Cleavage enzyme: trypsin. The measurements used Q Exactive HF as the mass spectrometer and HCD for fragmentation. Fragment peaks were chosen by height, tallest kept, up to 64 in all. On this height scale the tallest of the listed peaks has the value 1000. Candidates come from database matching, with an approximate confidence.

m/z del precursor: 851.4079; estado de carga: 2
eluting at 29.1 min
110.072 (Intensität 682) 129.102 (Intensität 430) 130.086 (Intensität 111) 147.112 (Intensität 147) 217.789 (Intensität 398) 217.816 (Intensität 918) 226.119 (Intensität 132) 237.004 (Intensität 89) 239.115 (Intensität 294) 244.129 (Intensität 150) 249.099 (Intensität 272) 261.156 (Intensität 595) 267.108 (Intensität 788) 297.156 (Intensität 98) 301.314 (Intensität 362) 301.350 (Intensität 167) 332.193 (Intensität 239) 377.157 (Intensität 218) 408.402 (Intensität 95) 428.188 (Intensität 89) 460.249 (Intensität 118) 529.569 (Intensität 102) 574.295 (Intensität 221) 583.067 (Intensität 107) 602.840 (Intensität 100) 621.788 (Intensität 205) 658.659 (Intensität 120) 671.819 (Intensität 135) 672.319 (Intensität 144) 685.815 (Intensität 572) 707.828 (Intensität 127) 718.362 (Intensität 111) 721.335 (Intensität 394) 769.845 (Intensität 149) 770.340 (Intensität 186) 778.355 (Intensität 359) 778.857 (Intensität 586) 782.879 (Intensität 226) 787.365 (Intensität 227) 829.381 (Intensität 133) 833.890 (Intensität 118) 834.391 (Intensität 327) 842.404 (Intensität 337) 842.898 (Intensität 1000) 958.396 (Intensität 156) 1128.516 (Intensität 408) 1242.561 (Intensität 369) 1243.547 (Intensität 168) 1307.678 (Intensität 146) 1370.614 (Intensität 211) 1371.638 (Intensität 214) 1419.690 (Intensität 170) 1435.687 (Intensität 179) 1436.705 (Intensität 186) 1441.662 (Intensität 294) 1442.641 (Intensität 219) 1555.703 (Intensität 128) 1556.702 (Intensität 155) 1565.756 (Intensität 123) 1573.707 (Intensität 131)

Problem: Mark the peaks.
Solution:
147.112 y1+ +K
261.156 y2+ +N
332.193 y3+ +A
460.249 y4+ +Q
574.295 y5+ +N
718.362 y12++
782.879 y13++ +E
267.108 b2+ +HE
829.381 b6+
1128.516 b9+ +EAV
1242.561 b10+ +N
621.788 b10++
1370.614 b11+ +Q
685.815 b11++
1441.662 b12+ +A
721.335 b12++
1555.703 b13+ +N
778.355 b13++
129.102 y1-H2O+
130.086 y1-NH3+
244.129 y2-NH3+
249.099 b2-H2O+
377.157 b3-H2O+
769.845 b13-NH3++
239.115 a2+
842.404 prec-H2O++
842.898 prec-NH3++
428.188 int(NQAN)
110.072 immonium H
770.340 b13-NH3++ iso1
778.857 b13++ iso1
1556.702 b13+ iso1

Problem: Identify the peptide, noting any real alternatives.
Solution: HEQMFREAVNQANK (confident)

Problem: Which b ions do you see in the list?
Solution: b2, b6, b9, b10, b11, b12 and b13.